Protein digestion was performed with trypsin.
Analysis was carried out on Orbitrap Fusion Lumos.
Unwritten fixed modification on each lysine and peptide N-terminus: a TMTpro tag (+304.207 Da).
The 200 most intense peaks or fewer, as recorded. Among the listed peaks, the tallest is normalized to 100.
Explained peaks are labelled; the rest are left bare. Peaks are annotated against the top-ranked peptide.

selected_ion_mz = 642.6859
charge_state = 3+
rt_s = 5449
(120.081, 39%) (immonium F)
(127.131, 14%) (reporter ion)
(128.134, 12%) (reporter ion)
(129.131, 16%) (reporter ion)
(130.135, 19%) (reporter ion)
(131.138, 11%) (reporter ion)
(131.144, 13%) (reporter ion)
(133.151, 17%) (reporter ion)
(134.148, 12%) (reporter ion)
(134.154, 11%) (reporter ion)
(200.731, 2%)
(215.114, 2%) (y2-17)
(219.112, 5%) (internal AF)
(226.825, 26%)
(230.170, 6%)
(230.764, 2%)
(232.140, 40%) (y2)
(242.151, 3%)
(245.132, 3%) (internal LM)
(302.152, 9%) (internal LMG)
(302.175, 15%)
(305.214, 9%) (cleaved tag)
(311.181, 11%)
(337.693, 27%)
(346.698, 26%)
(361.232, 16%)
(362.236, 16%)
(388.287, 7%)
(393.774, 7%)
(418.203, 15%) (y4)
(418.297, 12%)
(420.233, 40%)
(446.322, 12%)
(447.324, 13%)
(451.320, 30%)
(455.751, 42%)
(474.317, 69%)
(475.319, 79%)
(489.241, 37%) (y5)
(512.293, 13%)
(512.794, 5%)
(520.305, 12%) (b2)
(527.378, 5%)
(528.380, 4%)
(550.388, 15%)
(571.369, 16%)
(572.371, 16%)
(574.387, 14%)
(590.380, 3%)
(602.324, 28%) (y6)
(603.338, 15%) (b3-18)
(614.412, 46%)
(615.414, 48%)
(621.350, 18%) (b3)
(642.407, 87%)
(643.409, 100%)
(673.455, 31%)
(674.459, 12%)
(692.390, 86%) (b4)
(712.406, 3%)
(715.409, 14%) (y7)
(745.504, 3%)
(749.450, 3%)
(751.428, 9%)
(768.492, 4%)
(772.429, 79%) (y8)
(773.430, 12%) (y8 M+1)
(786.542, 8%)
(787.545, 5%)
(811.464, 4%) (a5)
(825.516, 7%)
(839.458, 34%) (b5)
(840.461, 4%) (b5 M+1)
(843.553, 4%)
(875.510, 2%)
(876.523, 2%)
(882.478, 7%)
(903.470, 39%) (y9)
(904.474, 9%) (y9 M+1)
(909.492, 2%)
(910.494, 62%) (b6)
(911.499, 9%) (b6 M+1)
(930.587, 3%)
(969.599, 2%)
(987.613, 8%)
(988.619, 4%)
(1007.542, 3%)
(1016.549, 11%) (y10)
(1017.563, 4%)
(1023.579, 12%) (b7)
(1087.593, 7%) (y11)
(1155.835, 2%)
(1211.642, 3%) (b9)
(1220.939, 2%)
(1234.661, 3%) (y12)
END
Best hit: SQTAFALMGLLAAN(deam)GR - almost certain, 98%
Molecular formula: C78[13C]7H141N21[15N]2O25S; Matched intensity: 44%; Backbone bonds with an ion: 12 of 15; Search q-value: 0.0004; Precursor neutral mass: 1925.036 Da